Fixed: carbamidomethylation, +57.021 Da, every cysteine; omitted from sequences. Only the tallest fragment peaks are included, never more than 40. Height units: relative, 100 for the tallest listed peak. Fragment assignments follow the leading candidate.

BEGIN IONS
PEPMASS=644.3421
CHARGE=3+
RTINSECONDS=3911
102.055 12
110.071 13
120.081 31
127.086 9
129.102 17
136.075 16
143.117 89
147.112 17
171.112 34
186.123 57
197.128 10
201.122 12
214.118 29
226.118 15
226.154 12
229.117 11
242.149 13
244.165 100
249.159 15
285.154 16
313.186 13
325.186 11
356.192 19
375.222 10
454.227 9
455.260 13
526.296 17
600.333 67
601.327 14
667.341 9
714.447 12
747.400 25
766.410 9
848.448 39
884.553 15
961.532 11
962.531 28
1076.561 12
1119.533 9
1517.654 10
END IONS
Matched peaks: 147.112 y1 | 375.222 y3 | 600.333 y5 | 747.400 y6 | 848.448 y7 | 961.532 y8 | 1076.561 y9 | 214.118 b2 | 285.154 b3 | 356.192 b4 | 455.260 b5 | 526.296 b6 | 129.102 y1-H2O | 186.123 a2 | 143.117 internal VA-CO | 171.112 internal VA | 201.122 internal VE-CO | 226.118 internal PQ | 229.117 internal VE | 242.149 internal VAA | 313.186 internal AAVA | 325.186 internal PQV | 454.227 internal PQVE | 102.055 imm. E | 120.081 imm. F
Call: NVAAVAVETDITFPQVEK
Probability: 99%
Other candidates: none
Matched intensity: 68%
Bond coverage: 12 of 17
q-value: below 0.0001

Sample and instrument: The sample analysed here came from Actinia fragacea. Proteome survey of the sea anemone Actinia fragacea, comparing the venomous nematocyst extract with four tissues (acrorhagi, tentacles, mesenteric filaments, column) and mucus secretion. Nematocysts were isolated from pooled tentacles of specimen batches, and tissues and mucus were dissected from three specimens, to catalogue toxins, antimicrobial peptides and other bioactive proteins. Enzyme: trypsin. Tandem mass spectra were obtained on Q Exactive HF.